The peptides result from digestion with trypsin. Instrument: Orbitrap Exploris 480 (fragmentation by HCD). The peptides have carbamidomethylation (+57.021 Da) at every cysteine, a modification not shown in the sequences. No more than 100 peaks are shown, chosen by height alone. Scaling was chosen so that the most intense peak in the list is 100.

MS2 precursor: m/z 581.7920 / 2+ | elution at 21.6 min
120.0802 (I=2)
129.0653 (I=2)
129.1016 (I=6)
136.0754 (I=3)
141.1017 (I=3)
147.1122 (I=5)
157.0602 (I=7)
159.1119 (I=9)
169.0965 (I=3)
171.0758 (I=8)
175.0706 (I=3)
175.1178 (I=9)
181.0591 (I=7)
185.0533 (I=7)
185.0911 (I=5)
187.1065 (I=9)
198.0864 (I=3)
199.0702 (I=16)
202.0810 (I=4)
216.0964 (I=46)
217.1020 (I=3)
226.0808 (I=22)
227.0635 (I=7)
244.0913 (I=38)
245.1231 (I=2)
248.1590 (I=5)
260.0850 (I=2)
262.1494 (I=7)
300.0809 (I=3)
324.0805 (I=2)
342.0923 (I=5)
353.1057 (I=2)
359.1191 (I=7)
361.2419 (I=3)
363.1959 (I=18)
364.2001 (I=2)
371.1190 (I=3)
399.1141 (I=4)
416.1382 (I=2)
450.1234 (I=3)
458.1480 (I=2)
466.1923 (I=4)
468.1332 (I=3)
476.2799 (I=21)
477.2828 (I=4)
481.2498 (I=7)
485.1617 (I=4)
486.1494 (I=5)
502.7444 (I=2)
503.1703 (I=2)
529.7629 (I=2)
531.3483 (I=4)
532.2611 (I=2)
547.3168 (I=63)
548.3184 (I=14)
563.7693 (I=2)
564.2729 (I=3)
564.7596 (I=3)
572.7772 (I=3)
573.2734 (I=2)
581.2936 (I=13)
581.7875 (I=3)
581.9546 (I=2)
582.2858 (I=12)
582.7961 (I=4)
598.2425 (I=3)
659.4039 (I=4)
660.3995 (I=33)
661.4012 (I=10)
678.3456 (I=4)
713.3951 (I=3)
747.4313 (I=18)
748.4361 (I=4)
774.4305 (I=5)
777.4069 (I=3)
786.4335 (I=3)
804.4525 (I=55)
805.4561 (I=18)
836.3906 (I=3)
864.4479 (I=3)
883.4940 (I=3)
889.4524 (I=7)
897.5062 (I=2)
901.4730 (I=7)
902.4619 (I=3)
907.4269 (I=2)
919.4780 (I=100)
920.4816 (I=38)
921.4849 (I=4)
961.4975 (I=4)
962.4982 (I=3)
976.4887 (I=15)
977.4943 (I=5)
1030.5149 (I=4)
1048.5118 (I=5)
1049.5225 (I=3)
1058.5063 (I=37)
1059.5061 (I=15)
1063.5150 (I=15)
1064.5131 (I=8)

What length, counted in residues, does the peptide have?
The peptide is 10 residues long.

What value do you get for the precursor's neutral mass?
Neutral mass = 2 × (m/z − 1.00728) = 1161.569 Da.

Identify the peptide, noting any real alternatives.
1. NEDGEFVKPK (good, 95%)

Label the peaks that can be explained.
ion	m/z
imm. F	120.0802
y1-H2O	129.1016
y1	147.1122
a2	216.0964
a2 isotope	217.1020
b2-H2O	226.0808
b2-NH3	227.0635
b2	244.0913
b3-NH3	342.0923
b3	359.1191
b4-NH3	399.1141
b4	416.1382
prec-H2O^2+	572.7772
prec-H2O^2+ isotope	573.2734
prec^2+	581.7875
y6	747.4313
y6 isotope	748.4361
y7-H2O	786.4335
y7	804.4525
y7 isotope	805.4561
y8-H2O	901.4730
y8-NH3	902.4619
y8	919.4780
y8 isotope	920.4816
y8 2nd isotope	921.4849
y9-H2O	1030.5149
y9	1048.5118
y9 isotope	1049.5225

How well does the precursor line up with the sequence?
The error is +2.4 ppm relative to the theoretical m/z of 581.7906.

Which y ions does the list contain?
y1, y6, y7, y8 and y9.

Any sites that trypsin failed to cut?
There are none.